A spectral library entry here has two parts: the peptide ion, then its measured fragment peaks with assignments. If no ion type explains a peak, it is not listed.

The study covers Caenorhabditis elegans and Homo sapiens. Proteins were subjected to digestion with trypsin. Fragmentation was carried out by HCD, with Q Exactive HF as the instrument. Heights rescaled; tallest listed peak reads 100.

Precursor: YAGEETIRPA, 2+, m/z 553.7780
84.045	15	imm E-H2O
86.097	44	imm L/I
102.056	20	imm E
136.076	100	imm Y
169.097	51	y2-H2O
187.108	13	y2
207.113	56	a2
235.108	21	b2
343.209	35	y3
557.344	10	y5
686.380	15	y6
872.450	36	y8
943.487	12	y9
Estimated probability: 99%